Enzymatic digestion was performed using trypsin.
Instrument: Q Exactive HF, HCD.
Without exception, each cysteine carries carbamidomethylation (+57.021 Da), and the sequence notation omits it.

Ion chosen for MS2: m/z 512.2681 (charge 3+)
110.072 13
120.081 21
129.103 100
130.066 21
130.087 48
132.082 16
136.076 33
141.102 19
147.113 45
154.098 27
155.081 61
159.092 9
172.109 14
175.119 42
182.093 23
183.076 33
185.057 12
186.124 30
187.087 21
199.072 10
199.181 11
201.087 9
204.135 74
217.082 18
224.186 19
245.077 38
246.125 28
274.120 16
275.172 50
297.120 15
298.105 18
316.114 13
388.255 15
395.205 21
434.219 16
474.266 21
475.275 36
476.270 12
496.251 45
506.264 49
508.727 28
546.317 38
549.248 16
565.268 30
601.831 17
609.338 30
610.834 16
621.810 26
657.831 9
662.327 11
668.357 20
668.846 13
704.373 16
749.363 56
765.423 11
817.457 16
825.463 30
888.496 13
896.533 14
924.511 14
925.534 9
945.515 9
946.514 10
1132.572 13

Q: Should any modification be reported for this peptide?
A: Nope.

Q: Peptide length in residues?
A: Peptide length = 14 residues.

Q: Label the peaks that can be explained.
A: 129.103 (y1-H2O), 130.087 (y1-NH3), 136.076 (immonium Y), 147.113 (y1), 172.109 (a2), 182.093 (b2-H2O), 183.076 (b2-NH3), 186.124 (y2-H2O), 201.087 (internal-EA), 204.135 (y2), 217.082 (internal-DE-CO), 245.077 (internal-DE), 275.172 (y3), 297.120 (b3-H2O), 298.105 (b3-NH3), 316.114 (internal-ADE), 388.255 (y4), 475.275 (y8 2+), 506.264 (p-H2O 3+), 508.727 (b9-H2O 2+), 546.317 (y10 2+), 565.268 (b10-H2O 2+), 601.831 (y11-H2O 2+), 610.834 (y11 2+), 621.810 (b11-H2O 2+), 657.831 (b12-NH3 2+), 668.357 (y12 2+)

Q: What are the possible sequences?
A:
#1 QADEAAYRELLAGK (99%)
Probably co-isolated: INRLEAAGVITGYR, 3+, precursor 511.62. Ions: 175.119 (y1), 395.205 (y3), 496.251 (y4), 609.338 (y5), 765.423 (y7), 825.463 (b8)